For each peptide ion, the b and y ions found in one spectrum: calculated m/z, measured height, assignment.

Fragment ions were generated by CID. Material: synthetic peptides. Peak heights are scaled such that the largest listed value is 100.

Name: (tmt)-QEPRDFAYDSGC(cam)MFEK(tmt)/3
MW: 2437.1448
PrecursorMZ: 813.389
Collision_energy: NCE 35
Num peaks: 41
358.229 9 b1
370.716 3 b4²⁺
376.276 19 y1
392.217 3 y4²⁺
428.230 15 b5²⁺
472.233 2 y5²⁺
487.271 31 b2
500.743 1 y6²⁺
501.764 2 b6²⁺
505.318 12 y2
537.282 4 b7²⁺
544.259 5 y7²⁺
584.324 2 b3
601.773 3 y8²⁺
618.814 8 b8²⁺
652.387 14 y3
676.328 100 b9²⁺
719.844 5 b10²⁺
740.425 3 b4
748.354 8 b11²⁺
783.427 26 y4
792.357 57 y11²⁺
828.370 6 b12²⁺
855.452 2 b5
893.890 11 b13²⁺
927.921 1 y13²⁺
943.458 4 y5
967.424 13 b14²⁺
976.448 60 y14²⁺
1000.479 5 y6
1002.521 2 b6
1031.945 17 b15²⁺
1040.969 5 y15²⁺
1073.558 3 b7
1087.511 43 y7
1202.538 5 y8
1236.621 2 b8
1351.648 3 b9
1365.602 1 y9
1438.680 2 b10
1583.707 5 y11

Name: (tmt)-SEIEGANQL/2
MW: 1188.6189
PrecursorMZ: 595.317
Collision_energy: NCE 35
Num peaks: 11
260.160 7 y2
374.203 20 y3
446.245 5 b2
502.262 12 y5
559.329 37 b3
631.305 15 y6
688.371 39 b4
745.393 15 b5
816.430 100 b6
930.473 24 b7
1058.532 5 b8

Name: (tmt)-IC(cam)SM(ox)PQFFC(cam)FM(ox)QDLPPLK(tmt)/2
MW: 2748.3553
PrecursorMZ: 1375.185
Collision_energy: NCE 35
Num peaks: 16
586.413 9 y3
590.317 6 b3
683.465 100 y4
737.352 9 b4
796.549 47 y5
911.576 3 y6
962.464 3 b6
1039.635 3 y7
1109.532 6 b7
1186.670 6 y8
1256.600 9 b8
1333.739 12 y9
1493.769 6 y10
1563.700 3 b10
1640.838 3 y11
1953.821 16 b13

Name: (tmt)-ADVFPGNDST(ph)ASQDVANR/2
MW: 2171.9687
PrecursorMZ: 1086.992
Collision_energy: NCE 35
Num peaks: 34
360.199 2 y3
416.234 36 b2
459.267 21 y4
515.303 18 b3
521.222 3 y9²⁺
574.294 100 y5
662.371 46 b4
702.353 5 y6
707.783 3 y13²⁺
756.310 12 y14²⁺
759.424 10 b5
789.385 46 y7
816.445 5 b6
829.844 33 y15²⁺
860.422 41 y8
930.488 19 b7
1041.436 16 y9
1045.515 60 b8
1128.468 16 y10
1132.547 8 b9
1243.495 2 y11
1357.538 2 y12
1384.598 8 b11
1414.559 13 y13
1471.630 2 b12
1511.612 26 y14
1599.689 5 b13
1658.681 4 y15
1714.716 9 b14
1757.749 5 y16
1813.784 3 b15
1872.776 2 y17
1884.821 2 b16
1998.864 5 b17

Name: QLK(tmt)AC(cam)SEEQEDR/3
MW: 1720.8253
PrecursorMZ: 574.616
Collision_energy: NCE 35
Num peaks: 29
175.119 25 y1
242.150 4 b2
274.127 2 y4²⁺
290.146 43 y2
300.208 10 b3²⁺
335.726 37 b4²⁺
338.648 2 y5²⁺
403.170 5 y6²⁺
415.741 20 b5²⁺
419.188 29 y3
446.686 14 y7²⁺
459.257 11 b6²⁺
523.779 10 b7²⁺
526.701 57 y8²⁺
547.247 63 y4
588.300 6 b8²⁺
599.408 10 b3
652.329 10 b9²⁺
670.445 8 b4
676.290 81 y5
716.851 18 b10²⁺
740.849 100 y10²⁺
774.364 27 b11²⁺
797.391 7 y11²⁺
805.332 46 y6
830.476 2 b5
892.364 97 y7
1052.395 16 y8
1123.432 10 y9

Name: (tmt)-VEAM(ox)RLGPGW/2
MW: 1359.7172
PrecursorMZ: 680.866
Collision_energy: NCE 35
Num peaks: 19
205.097 4 y1
262.119 6 y2
329.239 48 b1
359.171 33 y3
416.193 46 y4
458.281 83 b2
473.273 13 b6²⁺
501.784 21 b7²⁺
529.318 50 b3
550.310 12 b8²⁺
578.821 100 b9²⁺
685.378 10 y6
832.413 17 y7
903.451 50 y8
945.539 10 b6
1002.560 13 b7
1032.493 50 y9
1099.613 1 b8
1156.635 1 b9

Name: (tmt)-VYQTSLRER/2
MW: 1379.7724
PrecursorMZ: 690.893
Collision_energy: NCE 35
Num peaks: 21
287.177 3 y4²⁺
304.162 7 y2
329.239 27 b1
330.693 7 y5²⁺
445.246 3 y7²⁺
460.263 7 y3
492.302 17 b2
526.778 7 y8²⁺
539.316 23 b7²⁺
573.347 7 y4
603.838 87 b8²⁺
620.361 23 b3
660.379 100 y5
721.408 10 b4
761.426 13 y6
808.440 10 b5
889.485 7 y7
921.524 10 b6
1052.548 23 y8
1077.625 17 b7
1206.668 100 b8

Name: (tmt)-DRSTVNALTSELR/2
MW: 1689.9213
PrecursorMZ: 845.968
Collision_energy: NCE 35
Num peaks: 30
288.203 20 y2
345.197 29 b1
417.246 2 y3
487.267 7 b7²⁺
501.298 5 b2
501.783 2 y9²⁺
504.278 2 y4
543.809 2 b8²⁺
588.330 5 b3
594.333 5 b9²⁺
605.325 2 y5
673.873 100 y12²⁺
689.378 2 b4
702.370 20 b11²⁺
718.409 5 y6
758.912 20 b12²⁺
788.446 15 b5
789.446 7 y7
902.489 5 b6
903.489 5 y8
973.526 5 b7
1002.558 5 y9
1086.610 5 b8
1103.605 7 y10
1187.658 5 b9
1190.638 20 y11
1274.690 2 b10
1346.739 15 y12
1403.733 29 b11
1516.817 12 b12

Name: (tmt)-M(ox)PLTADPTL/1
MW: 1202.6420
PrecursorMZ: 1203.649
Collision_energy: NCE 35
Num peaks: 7
377.206 4 b1
587.342 3 b3
688.390 4 b4
759.427 8 b5
827.451 17 y8
874.454 100 b6
1072.555 5 b8

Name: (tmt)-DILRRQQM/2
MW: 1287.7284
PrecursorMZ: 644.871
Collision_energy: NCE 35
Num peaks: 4
506.317 43 b6²⁺
562.277 29 y4
570.346 100 b7²⁺
571.365 29 b3

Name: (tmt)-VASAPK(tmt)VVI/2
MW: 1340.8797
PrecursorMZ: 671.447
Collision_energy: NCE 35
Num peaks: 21
231.170 5 y2
329.239 9 b1
330.239 2 y3
344.252 6 y4²⁺
392.778 5 y5²⁺
400.276 10 b2
428.297 3 y6²⁺
471.813 10 y7²⁺
487.308 12 b3
506.831 23 b6²⁺
556.366 78 b7²⁺
558.345 79 b4
605.900 100 b8²⁺
655.398 16 b5
687.497 2 y4
784.549 21 y5
855.586 5 y6
942.619 9 y7
1012.656 2 b6
1013.656 11 y8
1111.724 6 b7

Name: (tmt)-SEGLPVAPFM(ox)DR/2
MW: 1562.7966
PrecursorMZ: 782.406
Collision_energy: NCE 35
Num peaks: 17
290.146 3 y2
317.202 9 b1
446.245 30 b2
503.266 31 b3
616.350 100 b4
681.302 17 y5
713.403 5 b5
752.340 30 y6
812.472 27 b6
851.408 2 y7
883.509 52 b7
948.461 67 y8
1061.545 4 y9
1118.566 20 y10
1127.630 4 b9
1247.609 5 y11
1389.692 11 b11